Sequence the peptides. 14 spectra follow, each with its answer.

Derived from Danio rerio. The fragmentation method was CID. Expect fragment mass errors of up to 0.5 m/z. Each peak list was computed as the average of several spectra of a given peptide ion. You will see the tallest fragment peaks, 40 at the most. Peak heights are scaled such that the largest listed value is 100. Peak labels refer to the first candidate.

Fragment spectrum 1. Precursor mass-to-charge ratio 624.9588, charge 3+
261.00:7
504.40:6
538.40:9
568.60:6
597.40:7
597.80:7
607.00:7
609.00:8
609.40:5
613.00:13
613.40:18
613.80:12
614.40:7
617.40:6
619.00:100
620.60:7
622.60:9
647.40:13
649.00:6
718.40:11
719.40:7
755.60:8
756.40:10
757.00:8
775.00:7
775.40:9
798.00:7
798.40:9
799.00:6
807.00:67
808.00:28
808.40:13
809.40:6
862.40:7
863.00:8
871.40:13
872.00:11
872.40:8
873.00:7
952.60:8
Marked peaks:
| m/z | ion |
|---|---|
| 647.40 | y_5 |
| 718.40 | y_6 +A |
| 952.60 | y_8 +SF |
| 756.40 | y_13^2+ |
| 807.00 | y_14^2+ +T |
| 538.40 | y_14^3+ |
| 871.40 | y_15^2+ +E |
| 261.00 | b_2 +ME |
| 862.40 | y_15-H2O^2+ |
| 619.00 | precursor-H2O^3+ |
| 719.40 | y_6 M+1 |
Proposed peptides:
  METNM[Oxidation]QVASFAYSHIK [0.90]
Calculated monoisotopic mass: 1871.8546 Da
Intensity explained: 49%
Order not shown by the fragments: N4-A8, S9-F10, Y12-K16

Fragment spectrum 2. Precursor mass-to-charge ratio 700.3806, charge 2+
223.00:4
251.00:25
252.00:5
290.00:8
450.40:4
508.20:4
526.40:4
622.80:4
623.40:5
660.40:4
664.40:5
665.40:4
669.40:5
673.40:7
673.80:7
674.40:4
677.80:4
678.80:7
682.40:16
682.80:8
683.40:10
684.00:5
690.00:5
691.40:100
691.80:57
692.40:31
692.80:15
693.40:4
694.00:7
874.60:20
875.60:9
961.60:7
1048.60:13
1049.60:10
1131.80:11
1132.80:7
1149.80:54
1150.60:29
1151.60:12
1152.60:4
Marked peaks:
| m/z | ion |
|---|---|
| 450.40 | y_4 |
| 664.40 | y_6 +TL |
| 874.60 | y_8 +PL |
| 961.60 | y_9 +S |
| 1048.60 | y_10 +S |
| 1149.80 | y_11 +T |
| 251.00 | b_2 +HL |
| 526.40 | b_5 +TSS |
| 623.40 | b_6 +P |
| 508.20 | b_5-H2O |
| 691.40 | precursor-H2O^2+ |
| 875.60 | y_8 M+1 |
| 1049.60 | y_10 M+1 |
Proposed peptides:
  HLTSSPLTLSTSR [0.99]
Calculated monoisotopic mass: 1398.7467 Da
Intensity explained: 48%
Order not shown by the fragments: H1-L2, T8-L9, S10-R13

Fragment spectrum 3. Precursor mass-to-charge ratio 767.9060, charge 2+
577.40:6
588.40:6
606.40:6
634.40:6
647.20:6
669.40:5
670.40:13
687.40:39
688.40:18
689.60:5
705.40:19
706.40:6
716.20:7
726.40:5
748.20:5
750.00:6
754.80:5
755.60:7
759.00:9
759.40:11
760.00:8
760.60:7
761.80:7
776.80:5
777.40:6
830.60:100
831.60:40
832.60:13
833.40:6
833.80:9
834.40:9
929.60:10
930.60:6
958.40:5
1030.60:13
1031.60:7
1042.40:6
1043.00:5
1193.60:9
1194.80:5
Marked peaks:
| m/z | ion |
|---|---|
| 577.40 | y_5 |
| 634.40 | y_6 +G |
| 830.60 | y_8 +PV |
| 929.60 | y_9 +V |
| 1030.60 | y_10 +T |
| 1193.60 | y_11 +Y |
| 606.40 | b_6 |
| 705.40 | b_7 +V |
| 687.40 | b_7-H2O |
| 759.00 | precursor-H2O^2+ |
| 706.40 | b_7 M+1 |
| 831.60 | y_8 M+1 |
| 1031.60 | y_10 M+1 |
Proposed peptides:
  GGQVYTVPVGGMLTR [0.99]
Calculated monoisotopic mass: 1533.7973 Da
Intensity explained: 58%
Order not shown by the fragments: G1-V4, P8-V9, G11-R15

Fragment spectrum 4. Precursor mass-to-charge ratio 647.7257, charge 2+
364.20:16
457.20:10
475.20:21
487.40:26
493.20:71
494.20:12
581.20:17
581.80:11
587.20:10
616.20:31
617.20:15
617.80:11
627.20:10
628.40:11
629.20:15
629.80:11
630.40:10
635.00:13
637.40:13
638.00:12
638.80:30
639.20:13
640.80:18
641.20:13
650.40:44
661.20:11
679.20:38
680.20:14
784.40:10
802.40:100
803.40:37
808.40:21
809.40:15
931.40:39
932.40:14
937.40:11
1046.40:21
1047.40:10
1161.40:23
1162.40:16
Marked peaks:
| m/z | ion |
|---|---|
| 364.20 | y_3 +DDD |
| 493.20 | y_4 +E |
| 679.20 | y_6 +GE |
| 808.40 | y_7 +E |
| 937.40 | y_8 +E |
| 487.40 | b_4 |
| 616.20 | b_5 +E |
| 802.40 | b_7 +GE |
| 931.40 | b_8 +E |
| 1046.40 | b_9 +D |
| 1161.40 | b_10 +D |
| 475.20 | y_4-H2O |
| 661.20 | y_6-H2O |
| 784.40 | b_7-H2O |
| 638.80 | precursor-H2O^2+ |
| 494.20 | y_4 M+1 |
| 617.20 | b_5 M+1 |
| 680.20 | y_6 M+1 |
| 803.40 | b_7 M+1 |
| 932.40 | b_8 M+1 |
| 1047.40 | b_9 M+1 |
| 1162.40 | b_10 M+1 |
Proposed peptides:
  ELDEEGEEDDD [0.99]
Calculated monoisotopic mass: 1293.4368 Da
Intensity explained: 70%
Order not shown by the fragments: E1-D3, G6-E7

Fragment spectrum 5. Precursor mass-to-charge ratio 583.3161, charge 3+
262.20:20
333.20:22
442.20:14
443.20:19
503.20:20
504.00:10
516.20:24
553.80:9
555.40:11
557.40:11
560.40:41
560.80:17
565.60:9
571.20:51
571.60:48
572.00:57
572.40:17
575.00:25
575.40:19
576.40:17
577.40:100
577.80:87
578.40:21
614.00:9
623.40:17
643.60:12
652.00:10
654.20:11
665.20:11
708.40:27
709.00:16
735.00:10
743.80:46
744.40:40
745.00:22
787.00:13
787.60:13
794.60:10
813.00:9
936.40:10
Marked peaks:
| m/z | ion |
|---|---|
| 262.20 | y_2 +SR |
| 333.20 | y_3 +A |
| 503.20 | y_5 +GL |
| 560.40 | y_6 +G |
| 936.40 | y_10 |
| 442.20 | b_8^2+ |
| 623.40 | b_12^2+ |
| 652.00 | b_13^2+ +G |
| 708.40 | b_14^2+ +L |
| 743.80 | b_15^2+ +A |
| 787.60 | b_16^2+ +S |
| 735.00 | b_15-H2O^2+ |
| 794.60 | y_8 or b_7-H2O |
| 577.40 | precursor-H2O^3+ |
Proposed peptides:
  QIEINTIAASFGGLASR [0.90]
Calculated monoisotopic mass: 1746.9264 Da
Intensity explained: 38%
Order not shown by the fragments: Q1-I7, A9-F11

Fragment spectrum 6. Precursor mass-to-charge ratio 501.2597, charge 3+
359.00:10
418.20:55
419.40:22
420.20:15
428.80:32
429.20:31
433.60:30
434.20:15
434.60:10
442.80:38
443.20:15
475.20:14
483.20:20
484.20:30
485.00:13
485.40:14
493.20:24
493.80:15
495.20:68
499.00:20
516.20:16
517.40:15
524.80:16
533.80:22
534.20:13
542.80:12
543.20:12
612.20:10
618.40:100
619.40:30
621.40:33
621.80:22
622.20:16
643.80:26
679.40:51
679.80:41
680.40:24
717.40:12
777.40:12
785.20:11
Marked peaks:
| m/z | ion |
|---|---|
| 418.20 | y_4 |
| 618.40 | y_6 +TV |
| 717.40 | y_7 +V |
| 621.40 | y_12^2+ |
| 442.80 | b_8^2+ |
| 493.20 | b_9^2+ +T |
| 542.80 | b_10^2+ +V |
| 495.20 | precursor-H2O^3+ |
| 619.40 | y_6 M+1 |
Proposed peptides:
  FLGHQDSVTVPSSK [0.90]
Calculated monoisotopic mass: 1500.7573 Da
Intensity explained: 38%
Order not shown by the fragments: F1-L2, G3-S7, P11-K14

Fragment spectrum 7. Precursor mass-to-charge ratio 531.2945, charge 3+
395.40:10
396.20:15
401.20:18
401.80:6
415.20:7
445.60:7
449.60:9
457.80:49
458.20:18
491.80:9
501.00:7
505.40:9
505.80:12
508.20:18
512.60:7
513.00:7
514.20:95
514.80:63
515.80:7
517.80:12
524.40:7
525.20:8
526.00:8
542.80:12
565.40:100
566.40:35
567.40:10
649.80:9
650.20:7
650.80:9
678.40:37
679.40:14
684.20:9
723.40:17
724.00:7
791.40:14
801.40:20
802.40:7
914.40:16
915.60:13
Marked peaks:
| m/z | ion |
|---|---|
| 508.20 | y_4 |
| 565.40 | y_5 +G |
| 678.40 | y_6 +I |
| 791.40 | y_7 +L |
| 396.20 | y_7^2+ |
| 445.60 | y_8^2+ +V |
| 415.20 | b_4 |
| 801.40 | b_8 |
| 401.20 | b_8^2+ |
| 914.40 | b_9 +L |
| 457.80 | b_9^2+ |
| 514.20 | b_10^2+ +I |
| 542.80 | b_11^2+ +G |
| 649.80 | b_13^2+ +DV |
| 723.40 | b_14^2+ +F |
| 505.40 | b_10-H2O^2+ |
| 566.40 | y_5 M+1 |
| 679.40 | y_6 M+1 |
| 802.40 | b_8 M+1 |
Proposed peptides:
  ATNQSSLVLIGDVFK [0.90]
Calculated monoisotopic mass: 1590.8617 Da
Intensity explained: 67%
Order not shown by the fragments: A1-Q4, S5-L7, D12-V13

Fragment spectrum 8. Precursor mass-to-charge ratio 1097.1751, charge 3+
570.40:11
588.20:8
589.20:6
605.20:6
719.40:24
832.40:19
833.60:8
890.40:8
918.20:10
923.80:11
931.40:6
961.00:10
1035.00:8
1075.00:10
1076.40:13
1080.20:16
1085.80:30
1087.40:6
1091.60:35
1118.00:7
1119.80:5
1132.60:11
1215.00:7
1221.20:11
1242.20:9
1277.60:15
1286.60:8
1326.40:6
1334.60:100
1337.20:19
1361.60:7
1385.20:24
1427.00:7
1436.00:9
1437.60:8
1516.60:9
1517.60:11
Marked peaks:
| m/z | ion |
|---|---|
| 719.40 | y_6 |
| 832.40 | y_7 +L |
| 931.40 | y_8 +V |
| 1242.20 | y_22^2+ |
| 923.80 | y_25^3+ +TPS |
| 1516.60 | y_27^2+ +YT |
| 1087.40 | b_20^2+ |
| 1286.60 | b_23^2+ +WVL |
| 1334.60 | b_24^2+ or y_24^2+ |
| 1091.60 | precursor-H2O^3+ |
| 833.60 | y_7 M+1 |
Proposed peptides:
  QEYTTPSGYLTESSVSFAHSWVLPAESC[Carbamidomethyl]R [0.90]
Calculated monoisotopic mass: 3288.5034 Da
Intensity explained: 45%
Order not shown by the fragments: Q1-E2, Y3-T4, T5-S7, G8-S20, P24-R29

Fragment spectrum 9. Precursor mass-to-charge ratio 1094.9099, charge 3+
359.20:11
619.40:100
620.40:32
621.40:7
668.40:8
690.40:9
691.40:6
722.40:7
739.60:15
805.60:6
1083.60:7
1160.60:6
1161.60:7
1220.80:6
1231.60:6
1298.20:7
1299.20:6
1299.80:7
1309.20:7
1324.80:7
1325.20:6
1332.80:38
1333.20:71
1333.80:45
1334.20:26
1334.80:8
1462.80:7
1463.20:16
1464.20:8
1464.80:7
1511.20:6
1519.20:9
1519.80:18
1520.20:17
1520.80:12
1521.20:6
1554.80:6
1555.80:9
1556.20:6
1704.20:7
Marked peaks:
| m/z | ion |
|---|---|
| 359.20 | y_3 +IAR |
| 619.40 | y_5 +PY |
| 690.40 | y_6 +A |
| 805.60 | y_7 +D |
| 668.40 | b_8 |
| 1704.20 | b_18 |
| 1332.80 | b_28^2+ |
| 1463.20 | b_30^2+ +PY |
| 1519.20 | b_31^2+ +I |
| 1554.80 | b_32^2+ +A |
| 1161.60 | y_11-NH3 |
| 722.40 | b_9-NH3 |
| 739.60 | b_16^2+ or b_9 |
| 620.40 | y_5 M+1 |
Proposed peptides:
  AALAAGNVAPELVNSVIIGNVMQSSADAPYIAR [0.90]
Calculated monoisotopic mass: 3281.7078 Da
Intensity explained: 45%
Order not shown by the fragments: A1-V8, A9-I18, G19-A26, P29-Y30

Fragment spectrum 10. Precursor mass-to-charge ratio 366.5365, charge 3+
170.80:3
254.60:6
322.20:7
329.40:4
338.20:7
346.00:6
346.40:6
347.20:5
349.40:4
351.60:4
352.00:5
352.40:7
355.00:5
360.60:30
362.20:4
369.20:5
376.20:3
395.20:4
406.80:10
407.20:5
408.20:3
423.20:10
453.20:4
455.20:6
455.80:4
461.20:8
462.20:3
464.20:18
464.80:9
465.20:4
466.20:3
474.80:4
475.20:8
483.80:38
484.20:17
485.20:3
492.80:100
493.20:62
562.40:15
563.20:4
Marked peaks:
| m/z | ion |
|---|---|
| 461.20 | y_4 |
| 562.40 | y_5 +T |
| 338.20 | y_6^2+ +I |
| 406.80 | y_7^2+ +H |
| 464.20 | y_8^2+ +D |
| 492.80 | y_9^2+ +G |
| 423.20 | b_4 |
| 483.80 | y_9-H2O^2+ |
| 360.60 | precursor-H2O^3+ |
| 462.20 | y_4 M+1 |
Proposed peptides:
  LGDHITNLSK [0.99]
Calculated monoisotopic mass: 1096.5877 Da
Intensity explained: 53%
Order not shown by the fragments: N7-K10

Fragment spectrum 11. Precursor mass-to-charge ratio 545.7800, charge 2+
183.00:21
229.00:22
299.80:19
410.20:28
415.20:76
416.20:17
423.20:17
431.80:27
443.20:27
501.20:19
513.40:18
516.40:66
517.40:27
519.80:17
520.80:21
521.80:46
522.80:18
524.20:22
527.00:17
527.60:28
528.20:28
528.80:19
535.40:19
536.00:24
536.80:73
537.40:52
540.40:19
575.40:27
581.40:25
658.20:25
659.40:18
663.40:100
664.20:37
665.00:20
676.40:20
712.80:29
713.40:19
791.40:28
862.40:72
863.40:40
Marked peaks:
| m/z | ion |
|---|---|
| 415.20 | y_4 |
| 516.40 | y_5 +T |
| 663.40 | y_6 +F |
| 791.40 | y_7 +Q |
| 862.40 | y_8 +A |
| 431.80 | y_8^2+ |
| 229.00 | b_2 +LD |
| 575.40 | b_5 +AQF |
| 676.40 | b_6 +T |
| 410.20 | b_4-H2O |
| 658.20 | b_6-H2O |
| 536.80 | precursor-H2O^2+ |
| 416.20 | y_4 M+1 |
| 517.40 | y_5 M+1 |
| 863.40 | y_8 M+1 |
Proposed peptides:
  LDAQFTGPNK [0.99]
Calculated monoisotopic mass: 1089.5455 Da
Intensity explained: 52%
Order not shown by the fragments: L1-D2, G7-K10

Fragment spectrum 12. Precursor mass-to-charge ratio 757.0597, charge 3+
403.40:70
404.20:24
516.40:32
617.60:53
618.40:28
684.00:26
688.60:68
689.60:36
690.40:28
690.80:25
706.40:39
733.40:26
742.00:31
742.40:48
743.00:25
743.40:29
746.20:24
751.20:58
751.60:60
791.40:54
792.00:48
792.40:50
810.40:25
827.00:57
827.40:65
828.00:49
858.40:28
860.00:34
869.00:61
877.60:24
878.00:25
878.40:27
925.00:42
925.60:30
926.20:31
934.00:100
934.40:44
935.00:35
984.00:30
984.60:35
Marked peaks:
| m/z | ion |
|---|---|
| 403.40 | y_3 +VER |
| 516.40 | y_4 +L |
| 617.60 | y_5 +T |
| 688.60 | y_6 +A |
| 706.40 | b_13^2+ |
| 742.00 | b_14^2+ +A |
| 791.40 | b_15^2+ +V |
| 827.40 | b_16^2+ +A |
| 877.60 | b_17^2+ +T |
| 934.00 | b_18^2+ +L |
| 984.00 | b_19^2+ +V |
| 751.20 | precursor-H2O^3+ |
| 404.20 | y_3 M+1 |
| 618.40 | y_5 M+1 |
| 689.60 | y_6 M+1 |
Proposed peptides:
  MAPGYLNHLDLGEAVATLVER [0.90]
Calculated monoisotopic mass: 2268.1573 Da
Intensity explained: 44%
Order not shown by the fragments: M1-E13, E20-R21

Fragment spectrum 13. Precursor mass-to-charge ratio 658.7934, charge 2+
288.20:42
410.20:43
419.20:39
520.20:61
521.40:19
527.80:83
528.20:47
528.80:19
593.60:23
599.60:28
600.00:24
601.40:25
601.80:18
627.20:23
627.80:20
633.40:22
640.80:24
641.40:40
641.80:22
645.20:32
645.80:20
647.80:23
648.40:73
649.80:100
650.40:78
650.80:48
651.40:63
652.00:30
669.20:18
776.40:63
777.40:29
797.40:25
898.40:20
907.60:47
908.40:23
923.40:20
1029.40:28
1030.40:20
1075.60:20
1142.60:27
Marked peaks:
| m/z | ion |
|---|---|
| 288.20 | y_2 +LR |
| 419.20 | y_3 +M |
| 520.20 | y_4 +T |
| 648.40 | y_5 +Q |
| 776.40 | y_6 +Q |
| 907.60 | y_7 +M |
| 527.80 | y_8^2+ +M[Oxidation] |
| 601.40 | y_9^2+ +F |
| 410.20 | b_3 +DFM[Oxidation] |
| 669.20 | b_5 +MQ |
| 797.40 | b_6 +Q |
| 898.40 | b_7 +T |
| 1029.40 | b_8 +M |
| 1142.60 | b_9 +L |
| 649.80 | precursor-H2O^2+ |
| 777.40 | y_6 M+1 |
| 908.40 | y_7 M+1 |
| 1030.40 | b_8 M+1 |
Proposed peptides:
  DFM[Oxidation]MQQTMLR [0.95]
Calculated monoisotopic mass: 1315.5723 Da
Intensity explained: 54%
Order not shown by the fragments: none

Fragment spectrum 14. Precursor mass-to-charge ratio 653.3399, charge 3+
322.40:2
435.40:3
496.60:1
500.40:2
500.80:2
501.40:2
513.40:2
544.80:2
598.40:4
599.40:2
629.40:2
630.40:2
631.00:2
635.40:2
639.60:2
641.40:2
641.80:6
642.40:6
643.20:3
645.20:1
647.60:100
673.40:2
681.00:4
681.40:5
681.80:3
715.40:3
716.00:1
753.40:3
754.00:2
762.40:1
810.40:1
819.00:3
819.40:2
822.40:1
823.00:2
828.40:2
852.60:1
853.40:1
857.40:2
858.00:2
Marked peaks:
| m/z | ion |
|---|---|
| 435.40 | y_3 +IFR |
| 598.40 | y_4 +Y |
| 513.40 | b_5 |
| 715.40 | b_7 +SD |
| 681.00 | b_13^2+ |
| 819.00 | b_15^2+ +YI |
| 753.40 | b_14-H2O^2+ |
| 647.60 | precursor-H2O^3+ |
| 599.40 | y_4 M+1 |
Proposed peptides:
  LNATISDLIM[Oxidation]GNTYIFR [0.90]
Calculated monoisotopic mass: 1956.9979 Da
Intensity explained: 65%
Order not shown by the fragments: L1-I5, S6-D7, L8-T13, F16-R17